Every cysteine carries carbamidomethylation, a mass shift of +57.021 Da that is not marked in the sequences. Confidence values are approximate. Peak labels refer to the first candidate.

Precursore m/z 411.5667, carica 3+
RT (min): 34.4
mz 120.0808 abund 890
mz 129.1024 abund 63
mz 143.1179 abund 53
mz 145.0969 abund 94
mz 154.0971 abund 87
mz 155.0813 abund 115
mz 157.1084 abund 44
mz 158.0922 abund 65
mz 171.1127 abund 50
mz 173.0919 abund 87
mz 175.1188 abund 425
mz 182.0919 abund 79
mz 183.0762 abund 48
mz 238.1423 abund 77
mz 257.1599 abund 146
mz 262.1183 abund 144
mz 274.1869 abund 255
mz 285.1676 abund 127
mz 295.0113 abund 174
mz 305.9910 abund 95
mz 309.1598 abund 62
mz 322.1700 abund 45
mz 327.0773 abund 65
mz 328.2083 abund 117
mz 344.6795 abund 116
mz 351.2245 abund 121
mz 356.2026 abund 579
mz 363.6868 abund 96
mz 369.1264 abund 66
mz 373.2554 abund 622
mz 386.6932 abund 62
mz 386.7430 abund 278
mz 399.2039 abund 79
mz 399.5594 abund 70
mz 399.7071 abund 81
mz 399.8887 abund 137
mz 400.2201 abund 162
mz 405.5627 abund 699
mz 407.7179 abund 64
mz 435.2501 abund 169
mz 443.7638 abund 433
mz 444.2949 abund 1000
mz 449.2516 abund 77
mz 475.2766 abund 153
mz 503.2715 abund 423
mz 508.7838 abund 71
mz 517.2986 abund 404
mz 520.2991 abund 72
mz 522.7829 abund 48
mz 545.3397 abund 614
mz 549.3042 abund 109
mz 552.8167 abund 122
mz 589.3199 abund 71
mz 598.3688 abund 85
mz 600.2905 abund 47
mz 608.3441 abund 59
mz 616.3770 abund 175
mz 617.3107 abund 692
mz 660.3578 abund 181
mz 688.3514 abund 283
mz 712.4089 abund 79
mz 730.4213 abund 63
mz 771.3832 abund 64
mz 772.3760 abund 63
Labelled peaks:
175.1188	y1
274.1869	y2
373.2554	y3
444.2949	y4
545.3397	y5
616.3770	y6
730.4213	y7
285.1676	b2
356.2026	b3
503.2715	b4
617.3107	b5
309.1598	b5++
688.3514	b6
344.6795	b6++
157.1084	y1-H2O
158.0922	y1-NH3
257.1599	y2-NH3
598.3688	y6-H2O
712.4089	y7-H2O
600.2905	b5-NH3
771.3832	b7-H2O
772.3760	b7-NH3
386.6932	b7-NH3++
328.2083	a3
475.2766	a4
589.3199	a5
660.3578	a6
405.5627	p-H2O+++
143.1179	int AV-CO
145.0969	int AT-CO
155.0813	int AT-H2O
171.1127	int AV
173.0919	int AT
262.1183	int FN
120.0808	immonium F
Peptide matches:
1. RQAFNATAVVR [very high, 99%]
Modifications: none
Mass error: -0.2 ppm
Matched intensity: 72%
From protein: Calcium/calmodulin-dependent protein kinase type 1D (CAMK1D, Q8IU85)
Species: Homo sapiens

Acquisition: This one is from Homo sapiens. Tandem mass spectra were obtained by HCD.